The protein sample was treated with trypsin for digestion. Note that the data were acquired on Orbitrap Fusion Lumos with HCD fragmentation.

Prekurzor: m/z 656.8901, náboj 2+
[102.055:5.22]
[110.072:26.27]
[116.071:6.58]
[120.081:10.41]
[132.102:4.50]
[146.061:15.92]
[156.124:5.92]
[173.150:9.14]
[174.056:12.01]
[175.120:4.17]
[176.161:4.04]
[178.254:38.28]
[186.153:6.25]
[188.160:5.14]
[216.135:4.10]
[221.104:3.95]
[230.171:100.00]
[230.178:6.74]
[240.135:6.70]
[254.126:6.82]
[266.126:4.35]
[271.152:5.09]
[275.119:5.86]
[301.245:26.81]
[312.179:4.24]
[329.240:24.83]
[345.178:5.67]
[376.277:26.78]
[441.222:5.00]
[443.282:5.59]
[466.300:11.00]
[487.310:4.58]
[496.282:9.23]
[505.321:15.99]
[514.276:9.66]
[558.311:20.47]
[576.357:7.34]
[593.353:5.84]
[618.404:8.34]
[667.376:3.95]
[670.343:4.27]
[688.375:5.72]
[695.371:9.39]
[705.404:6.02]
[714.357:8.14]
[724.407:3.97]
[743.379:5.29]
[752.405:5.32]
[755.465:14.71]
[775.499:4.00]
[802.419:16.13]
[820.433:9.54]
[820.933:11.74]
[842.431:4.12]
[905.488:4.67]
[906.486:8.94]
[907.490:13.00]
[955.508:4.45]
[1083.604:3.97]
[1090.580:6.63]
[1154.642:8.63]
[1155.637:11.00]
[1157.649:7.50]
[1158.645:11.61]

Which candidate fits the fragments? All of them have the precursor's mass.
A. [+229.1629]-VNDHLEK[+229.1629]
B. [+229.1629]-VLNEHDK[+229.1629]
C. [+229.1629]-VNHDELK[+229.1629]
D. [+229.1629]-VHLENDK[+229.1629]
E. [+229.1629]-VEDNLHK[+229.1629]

Selected: A, [+229.1629]-VNDHLEK[+229.1629].

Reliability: firm, 99%
Annotation:
imm E: 102.06
imm H: 110.07
whole tag: 230.17
a1: 301.25
b1: 329.24
y1: 376.28
b2: 443.28
y2-H2O: 487.31
y2: 505.32
b3: 558.31
y3: 618.40
a4: 667.38
b4: 695.37
y4: 755.47